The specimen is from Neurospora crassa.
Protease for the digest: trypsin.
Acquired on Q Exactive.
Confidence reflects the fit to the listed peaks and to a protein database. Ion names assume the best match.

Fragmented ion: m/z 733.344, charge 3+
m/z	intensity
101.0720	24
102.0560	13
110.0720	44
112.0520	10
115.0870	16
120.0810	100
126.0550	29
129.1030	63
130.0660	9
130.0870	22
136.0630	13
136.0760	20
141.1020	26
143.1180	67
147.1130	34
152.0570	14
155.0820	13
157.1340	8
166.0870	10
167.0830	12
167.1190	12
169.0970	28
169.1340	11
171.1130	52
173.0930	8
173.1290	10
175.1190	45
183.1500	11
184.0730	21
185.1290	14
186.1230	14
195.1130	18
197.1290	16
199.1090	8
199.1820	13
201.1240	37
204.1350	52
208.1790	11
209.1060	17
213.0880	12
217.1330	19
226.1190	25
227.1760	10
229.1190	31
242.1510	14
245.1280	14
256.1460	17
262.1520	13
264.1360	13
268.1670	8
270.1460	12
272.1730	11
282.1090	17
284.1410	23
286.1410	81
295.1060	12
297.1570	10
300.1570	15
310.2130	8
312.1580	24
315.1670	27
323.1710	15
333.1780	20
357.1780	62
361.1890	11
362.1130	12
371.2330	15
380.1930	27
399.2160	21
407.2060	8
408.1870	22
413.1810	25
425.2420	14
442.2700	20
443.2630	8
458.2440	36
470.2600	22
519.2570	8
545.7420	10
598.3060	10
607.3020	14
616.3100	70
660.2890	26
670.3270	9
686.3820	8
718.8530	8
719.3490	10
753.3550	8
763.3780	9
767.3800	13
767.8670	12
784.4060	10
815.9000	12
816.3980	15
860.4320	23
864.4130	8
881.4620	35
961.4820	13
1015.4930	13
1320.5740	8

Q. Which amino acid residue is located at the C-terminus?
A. K (lysine).

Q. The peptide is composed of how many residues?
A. 20 amino acid residues.

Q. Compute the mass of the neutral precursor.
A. Using (m/z − 1.00728) × 3, the mass is 2197.010 Da.

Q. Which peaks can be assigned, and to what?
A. y1+ at 147.1130, y2+ at 204.1350, y3+ at 333.1780, y4+ at 519.2570, y5+ at 616.3100, y6+ at 763.3780, y7+ at 860.4320, y8+ at 961.4820, b2+ at 171.1130, b3+ at 286.1410, b5+ at 470.2600, y1-H2O+ at 129.1030, y1-NH3+ at 130.0870, y2-H2O+ at 186.1230, y3-H2O+ at 315.1670, y12-H3PO4++ at 670.3270, y13-H3PO4++ at 718.8530, y14-H3PO4++ at 767.3800, y15-H3PO4++ at 815.9000, a2+ at 143.1180, a5+ at 442.2700, int. DLA at 300.1570, int. PPS[Phospho] at 362.1130, int. PWE at 413.1810, immonium E at 102.0560, immonium F at 120.0810, y13-H3PO4++ isotope at 719.3490, y15-H3PO4++ isotope at 816.3980

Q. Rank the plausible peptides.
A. GLDLAPPPPS[Phospho]PDTPFPWEGK - 95%

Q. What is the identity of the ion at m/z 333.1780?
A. m/z 333.1780 corresponds to y3+, i.e. the last 3 residues (EGK), charge 1+.